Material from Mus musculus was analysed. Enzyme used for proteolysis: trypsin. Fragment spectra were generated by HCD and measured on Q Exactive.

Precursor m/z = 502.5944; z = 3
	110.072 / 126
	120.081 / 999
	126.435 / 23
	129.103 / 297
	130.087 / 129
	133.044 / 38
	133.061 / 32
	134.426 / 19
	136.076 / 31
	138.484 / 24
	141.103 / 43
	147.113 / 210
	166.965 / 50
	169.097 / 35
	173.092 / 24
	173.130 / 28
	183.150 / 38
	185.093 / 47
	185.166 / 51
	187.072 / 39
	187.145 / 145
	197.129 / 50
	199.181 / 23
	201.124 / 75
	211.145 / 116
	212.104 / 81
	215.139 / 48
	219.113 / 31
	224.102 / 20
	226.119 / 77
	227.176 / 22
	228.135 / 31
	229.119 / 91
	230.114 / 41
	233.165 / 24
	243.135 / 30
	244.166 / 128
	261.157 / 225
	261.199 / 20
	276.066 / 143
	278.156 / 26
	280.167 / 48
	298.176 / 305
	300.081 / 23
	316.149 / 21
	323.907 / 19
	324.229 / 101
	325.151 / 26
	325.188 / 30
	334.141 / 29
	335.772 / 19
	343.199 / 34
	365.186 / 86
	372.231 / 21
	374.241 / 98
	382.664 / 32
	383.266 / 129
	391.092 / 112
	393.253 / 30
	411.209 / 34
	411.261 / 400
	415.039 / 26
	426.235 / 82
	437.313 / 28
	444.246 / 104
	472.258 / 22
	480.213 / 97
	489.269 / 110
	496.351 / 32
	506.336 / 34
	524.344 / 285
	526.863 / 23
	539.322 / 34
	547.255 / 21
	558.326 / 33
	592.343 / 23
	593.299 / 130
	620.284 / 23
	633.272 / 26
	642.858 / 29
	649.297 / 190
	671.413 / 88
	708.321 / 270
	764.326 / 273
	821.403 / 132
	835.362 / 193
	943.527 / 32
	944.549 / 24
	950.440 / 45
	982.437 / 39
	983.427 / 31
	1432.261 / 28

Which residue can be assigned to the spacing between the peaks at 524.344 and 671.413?
Peak-to-peak difference 147.069; matches phenylalanine (F), residue mass 147.068.

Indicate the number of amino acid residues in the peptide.
Number of residues: 13.

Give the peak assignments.
147.113: y1 +K, 261.157: y2 +N, 374.241: y3 +L, 489.269: y4 +D, 649.297: y5 +C(cam), 325.151: y5 2+, 764.326: y6 +D, 382.664: y6 2+, 835.362: y7 +A, 982.437: y8 +F, 185.093: b2 +SP, 298.176: b3 +L, 411.261: b4 +I, 524.344: b5 +I, 671.413: b6 +F, 129.103: y1-H2O, 130.087: y1-NH3, 316.149: y5-H2O 2+, 280.167: b3-H2O, 393.253: b4-H2O, 506.336: b5-H2O, 383.266: a4, 496.351: a5, 183.150: int PL-CO, 187.072: int AD, 199.181: int LI-CO, 201.124: int DL-CO, 211.145: int PL, 219.113: int FA, 227.176: int LI, 228.135: int LN, 229.119: int DL, 276.066: int DC(cam), 324.229: int PLI, 334.141: int FAD, 391.092: int DC(cam)D, 437.313: int PLII, 120.081: imm. F, 133.044: imm. C(cam)

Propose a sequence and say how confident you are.
SPLIIFADC(cam)DLNK
Conf.: firm, 99%
Other contenders: none
Likely interfering peptide: TLQTLEIDLDSMK, 3+, precursor 502.93. Ions: 215.139: b2, 278.156: y2, 343.199: b3, 365.186: y3, 444.246: b4, 480.213: y4, 593.299: y5, 708.321: y6, 821.403: y7